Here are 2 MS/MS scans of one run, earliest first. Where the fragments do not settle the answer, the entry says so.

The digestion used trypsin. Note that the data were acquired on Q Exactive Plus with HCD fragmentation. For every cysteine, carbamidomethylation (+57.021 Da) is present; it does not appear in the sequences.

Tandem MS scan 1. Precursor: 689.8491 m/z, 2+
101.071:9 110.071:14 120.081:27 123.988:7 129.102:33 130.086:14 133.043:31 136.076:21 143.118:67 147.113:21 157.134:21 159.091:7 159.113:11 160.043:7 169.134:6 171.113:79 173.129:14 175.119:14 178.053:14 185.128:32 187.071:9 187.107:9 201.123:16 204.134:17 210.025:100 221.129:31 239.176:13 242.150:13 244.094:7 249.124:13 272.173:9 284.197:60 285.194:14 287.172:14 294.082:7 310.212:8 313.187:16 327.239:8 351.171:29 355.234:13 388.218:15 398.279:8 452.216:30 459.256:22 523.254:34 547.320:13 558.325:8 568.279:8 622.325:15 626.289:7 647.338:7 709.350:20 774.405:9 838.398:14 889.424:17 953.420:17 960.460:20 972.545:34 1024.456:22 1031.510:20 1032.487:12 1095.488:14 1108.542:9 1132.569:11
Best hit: no peptide assigned
Measured neutral mass: 1377.684 Da

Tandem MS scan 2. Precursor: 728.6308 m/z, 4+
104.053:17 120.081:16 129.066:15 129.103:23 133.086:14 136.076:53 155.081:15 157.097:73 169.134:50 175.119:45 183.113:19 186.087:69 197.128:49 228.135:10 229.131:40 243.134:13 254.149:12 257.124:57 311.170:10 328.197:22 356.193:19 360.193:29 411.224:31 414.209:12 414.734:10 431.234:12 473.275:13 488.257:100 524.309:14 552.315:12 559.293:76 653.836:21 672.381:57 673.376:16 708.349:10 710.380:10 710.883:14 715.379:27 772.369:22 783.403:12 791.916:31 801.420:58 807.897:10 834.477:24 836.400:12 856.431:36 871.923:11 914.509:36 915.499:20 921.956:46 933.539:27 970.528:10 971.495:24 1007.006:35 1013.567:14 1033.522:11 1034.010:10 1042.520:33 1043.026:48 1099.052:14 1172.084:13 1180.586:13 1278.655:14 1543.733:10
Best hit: VGAGAPVYLAAVMEYLAAEVLELAGNAAR with a sodium ion in place of a proton (+21.982 Da) (unlocalised) (very likely)
Measured neutral mass: 2910.494 Da
Peak assignments: {"104.05": "immonium M", "129.07": "int(GA)", "129.10": "a2", "136.08": "immonium Y", "157.10": "b2", "169.13": "int(PV-CO)", "175.12": "y1", "186.09": "int(NA)", "197.13": "int(PV)", "228.14": "b3", "229.13": "y2-NH3", "243.13": "int(LE)", "257.12": "int(NAA)", "328.20": "a5", "356.19": "b5", "360.19": "int(PVY)", "414.21": "y4-NH3", "431.23": "y4", "473.28": "int(PVYL)", "488.26": "y5", "552.32": "b7", "559.29": "y6", "653.84": "y13(2+)", "672.38": "y7", "710.38": "y14(2+)", "710.88": "y14(2+) M+1", "715.38": "b8", "783.40": "y8-H2O", "791.92": "y15(2+)", "801.42": "y8", "856.43": "y16(2+)", "914.51": "y9", "921.96": "y17(2+)", "970.53": "b11", "971.50": "y18(2+)", "1007.01": "y19(2+)", "1013.57": "y10", "1033.52": "y20-H2O(2+)", "1034.01": "y20-NH3(2+)", "1042.52": "y20(2+)", "1043.03": "y20(2+) M+1", "1099.05": "y21(2+)", "1172.08": "y22-NH3(2+)", "1180.59": "y22(2+)", "1278.66": "y24(2+)"}